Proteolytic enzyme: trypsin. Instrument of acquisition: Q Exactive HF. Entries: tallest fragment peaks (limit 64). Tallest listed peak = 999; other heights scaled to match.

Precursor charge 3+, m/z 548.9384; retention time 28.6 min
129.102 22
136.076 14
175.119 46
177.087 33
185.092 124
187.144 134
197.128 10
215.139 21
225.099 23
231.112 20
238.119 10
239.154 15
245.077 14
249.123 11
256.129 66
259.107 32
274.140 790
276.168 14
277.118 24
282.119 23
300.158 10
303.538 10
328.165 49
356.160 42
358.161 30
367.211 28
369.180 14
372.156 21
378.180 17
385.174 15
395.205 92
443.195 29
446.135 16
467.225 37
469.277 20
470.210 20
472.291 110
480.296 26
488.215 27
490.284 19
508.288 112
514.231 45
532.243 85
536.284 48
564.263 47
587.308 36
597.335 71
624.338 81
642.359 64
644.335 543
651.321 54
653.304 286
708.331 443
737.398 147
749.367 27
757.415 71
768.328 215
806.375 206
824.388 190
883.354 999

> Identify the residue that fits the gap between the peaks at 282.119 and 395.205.
Peak-to-peak difference 113.086; matches leucine or isoleucine (L/I), residue mass 113.084.

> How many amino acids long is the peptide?
Residue count: 15.

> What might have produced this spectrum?
#1 SHGLINDSIGDM[Oxidation]LTR - 0.99

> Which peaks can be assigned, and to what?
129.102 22 ?
136.076 14 ?
175.119 46 y1
177.087 33 ?
185.092 124 ?
187.144 134 ?
197.128 10 ?
215.139 21 ?
225.099 23 b2
231.112 20 ?
238.119 10 ?
239.154 15 ?
245.077 14 ?
249.123 11 ?
256.129 66 ?
259.107 32 ?
274.140 790 ?
276.168 14 y2
277.118 24 ?
282.119 23 b3
300.158 10 ?
303.538 10 ?
328.165 49 ?
356.160 42 ?
358.161 30 ?
367.211 28 a4
369.180 14 b7++
372.156 21 ?
378.180 17 ?
385.174 15 ?
395.205 92 b4
443.195 29 ?
446.135 16 ?
467.225 37 ?
469.277 20 ?
470.210 20 ?
472.291 110 y4-CH4SO
480.296 26 a5
488.215 27 ?
490.284 19 b5-H2O
508.288 112 b5
514.231 45 ?
532.243 85 ?
536.284 48 y4
564.263 47 ?
587.308 36 ?
597.335 71 ?
624.338 81 ?
642.359 64 ?
644.335 543 y6-CH4SO
651.321 54 y5
653.304 286 ?
708.331 443 y6
737.398 147 ?
749.367 27 ?
757.415 71 ?
768.328 215 ?
806.375 206 b8-H2O
824.388 190 b8
883.354 999 ?

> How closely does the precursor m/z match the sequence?
Against the calculated m/z of 548.9385, the error is -0.2 ppm.

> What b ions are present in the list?
b2, b3, b4, b5, b7 and b8.

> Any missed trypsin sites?
None present.

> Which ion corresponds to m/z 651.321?
The ion observed at m/z 651.321 is y5. It represents the last 5 residues (DMLTR), charge 1+.